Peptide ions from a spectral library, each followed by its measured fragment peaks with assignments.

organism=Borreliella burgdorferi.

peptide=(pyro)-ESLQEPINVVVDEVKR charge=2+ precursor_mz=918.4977
120.081|0.174; 129.102|0.449; 130.086|0.071; 136.076|0.330; 147.113|0.160; 173.129|0.069; 175.119|0.092 = y1+; 178.208|0.165; 183.150|0.096; 199.108|0.099;
200.103|0.130; 226.156|0.101; 227.103|0.277; 242.150|0.092; 244.166|0.429; 258.109|0.145; 292.159|0.189; 294.146|0.076 = b3-H2O+; 312.156|0.097 = b3+; 325.188|0.094 = internal PIN;
329.183|0.138 = internal SLQ; 333.178|0.254; 340.188|0.183 = internal EPI; 351.190|0.113; 379.691|0.091; 424.257|0.075 = internal PINV; 440.216|0.173 = b4+; 446.262|0.211; 531.327|0.124 = y4+; 569.258|0.138 = b5+;
609.326|0.106; 611.306|0.115; 634.374|0.100 = y11++; 646.354|0.104 = y5+; 696.358|0.179; 702.369|0.078; 730.378|0.069; 745.423|0.195 = y6+; 758.377|0.178; 811.386|0.091;
844.491|0.361 = y7+; 893.440|0.089 = b8+; 921.440|0.113; 925.430|0.105; 943.557|0.204 = y8+; 964.481|0.192; 986.557|0.079; 992.479|0.283; 994.471|0.081; 1039.471|0.183;
1040.573|0.118 = y9-NH3+; 1057.601|0.488 = y9+; 1110.510|0.159; 1170.683|0.080 = y10+; 1180.521|0.073; 1185.651|0.097; 1197.541|0.526; 1218.568|0.092; 1250.713|0.084 = y11-NH3+; 1267.739|1.000 = y11+;
1310.621|0.078; 1396.782|0.123 = y12+; 1397.654|0.171; 1468.693|0.108
ID confidence: confident, 99%